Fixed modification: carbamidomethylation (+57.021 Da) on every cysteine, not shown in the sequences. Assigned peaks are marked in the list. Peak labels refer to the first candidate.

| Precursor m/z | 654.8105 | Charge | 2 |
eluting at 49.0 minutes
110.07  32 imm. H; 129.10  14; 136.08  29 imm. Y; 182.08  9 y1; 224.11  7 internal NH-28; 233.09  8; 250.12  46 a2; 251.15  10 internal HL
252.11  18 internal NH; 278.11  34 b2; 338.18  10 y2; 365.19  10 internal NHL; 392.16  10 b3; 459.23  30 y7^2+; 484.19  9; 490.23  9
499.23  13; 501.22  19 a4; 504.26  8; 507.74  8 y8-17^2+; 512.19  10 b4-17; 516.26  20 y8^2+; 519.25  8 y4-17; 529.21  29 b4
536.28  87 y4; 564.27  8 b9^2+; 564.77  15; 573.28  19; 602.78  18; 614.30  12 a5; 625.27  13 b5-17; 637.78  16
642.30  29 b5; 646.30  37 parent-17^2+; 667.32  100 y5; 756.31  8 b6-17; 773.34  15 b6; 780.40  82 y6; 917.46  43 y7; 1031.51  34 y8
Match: NYNHLMPTRY
Confidence: confident, 99%
Modifications: none
Molecular formula: C58H85N17O16S
Precursor error: -1.3 ppm
Cleavages seen: 7 of 9
From protein: Large ribosomal subunit protein eL27 (RPL27, P61353)
Residues: 76-85
Organism: Homo sapiens
Order taken from the database: N1-Y2, P7-T8

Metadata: Species: Homo sapiens. Recorded for this sample: material: prefrontal cortex, sarkosyl-insoluble filament extract; clinical group: FTLD-TDP type C; extract: sarkosyl-insoluble, chymotrypsin digest; fraction: 4. Digest: chymotrypsin. Acquisition details: instrument Q Exactive Plus, fragmentation HCD.